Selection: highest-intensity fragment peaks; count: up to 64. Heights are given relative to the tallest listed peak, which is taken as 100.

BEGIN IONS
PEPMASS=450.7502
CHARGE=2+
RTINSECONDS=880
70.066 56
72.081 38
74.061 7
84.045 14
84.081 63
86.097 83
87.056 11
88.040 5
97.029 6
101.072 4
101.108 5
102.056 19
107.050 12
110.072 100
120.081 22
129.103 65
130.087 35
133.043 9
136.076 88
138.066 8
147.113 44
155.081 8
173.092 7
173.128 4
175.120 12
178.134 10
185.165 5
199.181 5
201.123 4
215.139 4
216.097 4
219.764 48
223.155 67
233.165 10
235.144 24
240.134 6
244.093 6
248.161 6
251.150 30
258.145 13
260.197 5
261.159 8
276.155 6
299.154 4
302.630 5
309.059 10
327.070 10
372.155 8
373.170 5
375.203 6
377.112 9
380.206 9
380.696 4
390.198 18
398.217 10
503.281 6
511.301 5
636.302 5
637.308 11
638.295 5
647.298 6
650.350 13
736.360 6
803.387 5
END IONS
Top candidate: HIFINEK (prob. 99%)
Elemental formula: C42H65N11O11; Mass error: -0.7 ppm; Backbone bonds with an ion: 5 of 6; Source protein: Uncharacterized protein (PF3D7_1014900, Q8IJP6); Residues: 2019-2025; Organism: Plasmodium falciparum; Neutral mass: 899.486 Da; Residues whose order the peaks leave open: H1-I2
Assignments:
m/z 110.07: immonium H
m/z 86.10: immonium L/I
m/z 223.16: a2+
m/z 129.10: y1-H2O+
m/z 84.08: immonium K-NH3
m/z 147.11: y1+
m/z 130.09: y1-NH3+
m/z 251.15: b2+
m/z 120.08: immonium F
m/z 102.06: immonium E
m/z 390.20: y3+
m/z 84.05: immonium E-H2O
m/z 258.15: y2-H2O+
m/z 650.35: y5+
m/z 87.06: immonium N
m/z 398.22: b3+
m/z 233.17: int(IF-CO)
m/z 380.21: b3-H2O+
m/z 261.16: int(IF)
m/z 276.16: y2+
m/z 375.20: int(FIN)
m/z 503.28: y4+
m/z 244.09: int(NE)
m/z 511.30: b4+
m/z 101.11: immonium K
m/z 373.17: y3-NH3+
m/z 216.10: int(NE-CO)

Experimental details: Species sampled: Plasmodium falciparum 3D7. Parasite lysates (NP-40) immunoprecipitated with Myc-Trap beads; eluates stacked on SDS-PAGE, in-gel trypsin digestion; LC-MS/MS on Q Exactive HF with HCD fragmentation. Sample details: treatment: Myc-Trap immunoprecipitation; extract: anti-Myc immunoprecipitate eluate. Digestion of the proteins employed trypsin. Instrument and fragmentation method: Q Exactive HF, HCD.